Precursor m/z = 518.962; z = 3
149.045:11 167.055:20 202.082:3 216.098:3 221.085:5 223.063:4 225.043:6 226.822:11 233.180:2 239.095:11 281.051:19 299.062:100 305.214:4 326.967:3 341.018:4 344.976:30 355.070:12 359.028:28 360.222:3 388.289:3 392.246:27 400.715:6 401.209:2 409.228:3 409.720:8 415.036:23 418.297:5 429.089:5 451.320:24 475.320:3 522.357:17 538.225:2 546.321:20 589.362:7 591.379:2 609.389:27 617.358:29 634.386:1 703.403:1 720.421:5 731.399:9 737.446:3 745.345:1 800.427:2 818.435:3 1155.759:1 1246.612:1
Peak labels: [(451.32, "y1"), (522.36, "y2"), (609.39, "y3"), (737.45, "y4"), (392.25, "b1"), (546.32, "b3"), (617.36, "b4"), (731.40, "b5"), (818.44, "b6"), (591.38, "y3-H2O"), (720.42, "y4-NH3"), (360.22, "y4-H2O^2"), (800.43, "b6-H2O"), (589.36, "a4"), (703.40, "a5"), (305.21, "cleaved tag")]
Sequences that fit:
  [TMTpro]-SPGANSQSAK[TMTpro] (prob. 99%)
Modified residues: a TMTpro tag on the N-terminus and a TMTpro tag on K10
Intensity explained: 35%
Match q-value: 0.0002
Taxon: Bdellovibrio bacteriovorus
Neutral mass: 1553.864 Da

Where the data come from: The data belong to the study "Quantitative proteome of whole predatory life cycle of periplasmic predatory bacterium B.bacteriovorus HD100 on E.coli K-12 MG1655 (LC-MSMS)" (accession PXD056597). The biological material was derived from Bdellovibrio bacteriovorus HD100. Sample details: strain: HD100 and K-12 MG1655; material: cell pellet; genotype: wild type; medium: Ca/HEPES buffer. Digestion of the proteins employed trypsin. Measured on Orbitrap Fusion Lumos.